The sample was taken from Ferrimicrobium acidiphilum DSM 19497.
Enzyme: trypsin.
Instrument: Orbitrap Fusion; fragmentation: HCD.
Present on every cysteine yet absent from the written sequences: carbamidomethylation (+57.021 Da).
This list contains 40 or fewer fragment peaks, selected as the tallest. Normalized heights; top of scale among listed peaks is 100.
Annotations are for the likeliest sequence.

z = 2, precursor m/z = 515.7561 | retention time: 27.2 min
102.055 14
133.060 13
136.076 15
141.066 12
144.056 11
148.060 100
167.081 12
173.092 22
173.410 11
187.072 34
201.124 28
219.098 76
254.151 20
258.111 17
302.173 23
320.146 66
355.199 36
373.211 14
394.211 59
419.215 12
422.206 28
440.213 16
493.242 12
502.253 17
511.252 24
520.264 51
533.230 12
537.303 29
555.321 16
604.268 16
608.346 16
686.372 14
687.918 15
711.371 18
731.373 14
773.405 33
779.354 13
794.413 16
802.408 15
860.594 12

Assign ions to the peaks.
148.060 -> y_1 +E, 219.098 -> y_2 +A, 320.146 -> y_3 +T, 419.215 -> y_4 +V, 520.264 -> y_5 +T, 773.405 -> y_8 +PGV, 187.072 -> b_2 +AD, 258.111 -> b_3 +A, 511.252 -> b_6 +PGV, 711.371 -> b_8 +TV, 502.253 -> y_5-H2O, 493.242 -> b_6-H2O, 794.413 -> b_9-H2O, 173.092 -> int TA, 201.124 -> int VT, 254.151 -> int PGV, 302.173 -> int TVT, 355.199 -> int PGVT, 373.211 -> int TVTA, 102.055 -> immonium E

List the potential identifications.
ADAPGVTVTAE
Certainty: near certain

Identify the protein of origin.
Acyl-CoA dehydrogenase (acdA1, A0A0D8FY89), residues 184 to 194.

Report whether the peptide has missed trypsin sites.
None.

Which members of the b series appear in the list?
b2, b3, b6 and b8.